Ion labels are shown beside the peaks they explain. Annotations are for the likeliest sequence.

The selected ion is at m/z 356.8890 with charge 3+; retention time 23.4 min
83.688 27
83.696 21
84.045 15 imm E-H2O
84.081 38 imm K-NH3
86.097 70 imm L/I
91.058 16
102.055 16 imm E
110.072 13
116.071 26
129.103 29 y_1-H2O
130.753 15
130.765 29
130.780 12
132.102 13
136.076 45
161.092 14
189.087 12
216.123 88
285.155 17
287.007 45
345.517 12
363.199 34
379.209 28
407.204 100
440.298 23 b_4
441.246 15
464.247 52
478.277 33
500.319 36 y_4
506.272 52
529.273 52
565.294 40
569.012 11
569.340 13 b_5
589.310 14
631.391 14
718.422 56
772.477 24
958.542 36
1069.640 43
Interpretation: RILGEPKQK
Certainty: 90%
Modifications: none
Mass error: +0.0 ppm
Cleavages seen: 2 of 8
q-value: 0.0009
Protein: Protein-glutamine gamma-glutamyltransferase 2 (TGM2, P21980)
Position in protein: 592-600
Neutral mass: 1067.645 Da
Order not fixed by the main ion series: R1-G4, P6-K9
Probable co-eluting peptide: RSYVTTSTR/3 at m/z 357.52, with y_3 363.199, b_3 407.204, y_4 464.247, b_4 506.272, y_5 565.294

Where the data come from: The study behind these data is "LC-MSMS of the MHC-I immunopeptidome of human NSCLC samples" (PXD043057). The material is from Homo sapiens. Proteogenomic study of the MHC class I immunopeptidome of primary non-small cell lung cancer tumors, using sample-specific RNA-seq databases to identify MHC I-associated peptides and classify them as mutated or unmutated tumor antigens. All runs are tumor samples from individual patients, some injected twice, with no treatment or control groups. Conditions of this sample: material: lung tumor tissue; clinical group: non-small cell lung carcinoma; extract: MHC class I immunoprecipitation (W6/32), eluted peptides. Enzyme: none (no digestion step). MS/MS acquired on orbitrap.